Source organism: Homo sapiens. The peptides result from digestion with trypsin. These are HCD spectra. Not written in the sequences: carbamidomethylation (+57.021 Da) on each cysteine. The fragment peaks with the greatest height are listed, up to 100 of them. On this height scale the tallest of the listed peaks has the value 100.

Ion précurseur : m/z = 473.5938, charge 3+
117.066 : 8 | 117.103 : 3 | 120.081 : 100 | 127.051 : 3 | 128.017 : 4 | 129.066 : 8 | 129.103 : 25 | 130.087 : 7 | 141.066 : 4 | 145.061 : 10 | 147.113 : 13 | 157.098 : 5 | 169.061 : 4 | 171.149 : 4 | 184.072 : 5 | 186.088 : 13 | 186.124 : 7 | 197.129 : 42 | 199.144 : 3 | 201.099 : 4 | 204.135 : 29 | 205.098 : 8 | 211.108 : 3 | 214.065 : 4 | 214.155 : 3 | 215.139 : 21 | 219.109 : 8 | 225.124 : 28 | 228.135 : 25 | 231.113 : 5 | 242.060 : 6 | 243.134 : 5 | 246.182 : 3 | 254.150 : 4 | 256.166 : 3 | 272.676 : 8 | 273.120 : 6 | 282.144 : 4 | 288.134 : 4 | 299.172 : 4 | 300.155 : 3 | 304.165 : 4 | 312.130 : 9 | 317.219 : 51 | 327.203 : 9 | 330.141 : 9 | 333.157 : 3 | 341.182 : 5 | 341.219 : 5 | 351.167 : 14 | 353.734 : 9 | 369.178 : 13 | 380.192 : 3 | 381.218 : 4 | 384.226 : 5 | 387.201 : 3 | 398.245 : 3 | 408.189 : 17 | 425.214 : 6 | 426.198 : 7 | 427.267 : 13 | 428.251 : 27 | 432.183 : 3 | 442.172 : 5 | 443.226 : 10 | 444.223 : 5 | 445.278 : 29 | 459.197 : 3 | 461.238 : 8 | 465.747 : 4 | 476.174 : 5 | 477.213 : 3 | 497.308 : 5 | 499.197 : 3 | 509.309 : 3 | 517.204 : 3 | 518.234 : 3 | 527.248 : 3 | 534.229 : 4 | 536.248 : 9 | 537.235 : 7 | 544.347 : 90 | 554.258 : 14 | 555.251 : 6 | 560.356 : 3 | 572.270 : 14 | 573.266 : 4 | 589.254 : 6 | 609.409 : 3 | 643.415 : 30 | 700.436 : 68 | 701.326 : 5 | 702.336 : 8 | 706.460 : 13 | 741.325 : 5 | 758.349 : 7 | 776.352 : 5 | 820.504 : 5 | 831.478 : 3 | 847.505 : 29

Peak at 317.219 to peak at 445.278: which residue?
gap=128.059; residue=glutamine (Q); residue mass=128.059

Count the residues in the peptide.
14 residues in total.

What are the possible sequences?
  ELGSGQFGVVQLGK [99%]

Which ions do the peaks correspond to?
int. GS-28 at 117.066, Imm-F at 120.081, int. GS-18 at 127.051, y1-18 at 129.103, y1-17 at 130.087, int. GS at 145.061, y1 at 147.113, int. GV at 157.098, int. VV-28 at 171.149, int. GQ at 186.088, y2-18 at 186.124, int. VV at 199.144, y2 at 204.135, int. FG at 205.098, a2 at 215.139, b2-18 at 225.124, int. VQ at 228.135, b2 at 243.134, int. GVV at 256.166, y5^2 at 272.676, int. SGQ at 273.120, b3-18 at 282.144, int. QLG at 299.172, b3 at 300.155, int. FGV at 304.165, y3 at 317.219, int. VVQ at 327.203, int. GSGQ at 330.141, int. GQF at 333.157, int. VQL at 341.219, b4-18 at 369.178, int. GVVQ at 384.226, b5-18 at 426.198, y4-18 at 427.267, y4-17 at 428.251, y4 at 445.278, y5 at 544.347, b6-18 at 554.258, b6 at 572.270, y6 at 643.415, y7 at 700.436, b7-18 at 701.326, b8-18 at 758.349, b8 at 776.352, y8 at 847.505